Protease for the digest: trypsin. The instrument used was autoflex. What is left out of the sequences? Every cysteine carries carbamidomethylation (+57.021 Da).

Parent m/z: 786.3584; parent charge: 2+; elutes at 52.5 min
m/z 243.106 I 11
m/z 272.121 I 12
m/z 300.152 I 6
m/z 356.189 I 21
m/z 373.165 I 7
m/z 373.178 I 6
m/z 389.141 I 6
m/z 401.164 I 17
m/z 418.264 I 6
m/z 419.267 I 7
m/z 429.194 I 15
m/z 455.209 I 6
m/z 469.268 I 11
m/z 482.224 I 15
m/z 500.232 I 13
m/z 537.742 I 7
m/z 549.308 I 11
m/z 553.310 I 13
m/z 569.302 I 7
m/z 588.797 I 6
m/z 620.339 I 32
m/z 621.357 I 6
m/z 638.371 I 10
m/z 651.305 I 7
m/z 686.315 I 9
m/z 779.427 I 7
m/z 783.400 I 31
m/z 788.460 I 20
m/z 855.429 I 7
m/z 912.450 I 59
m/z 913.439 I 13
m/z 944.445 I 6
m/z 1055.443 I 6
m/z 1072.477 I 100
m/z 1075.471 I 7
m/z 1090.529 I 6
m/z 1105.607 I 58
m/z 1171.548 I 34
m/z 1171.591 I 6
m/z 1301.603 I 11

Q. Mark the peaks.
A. 418.264 is y4; 549.308 is y5 +M; 620.339 is y6 +A; 783.400 is y7 +Y; 912.450 is y8 +E; 1072.477 is y9 +C; 1171.548 is y10 +V; 686.315 is y12++ +AE; 272.121 is b3 +EAA; 401.164 is b4 +E; 500.232 is b5 +V; 1055.443 is y9-NH3; 482.224 is b5-H2O; 300.152 is internal-AEV

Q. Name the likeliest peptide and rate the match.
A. EAAEVCEYAMSLAK 0.99

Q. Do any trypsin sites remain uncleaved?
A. Zero.

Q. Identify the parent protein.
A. HEAT repeat-containing protein 5B (HEATR5B, Q9P2D3), residues 1097 to 1110.

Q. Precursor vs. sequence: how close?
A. By calculation the m/z is 786.3576, which means an error of +1.0 ppm.

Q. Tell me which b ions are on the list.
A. b3, b4 and b5.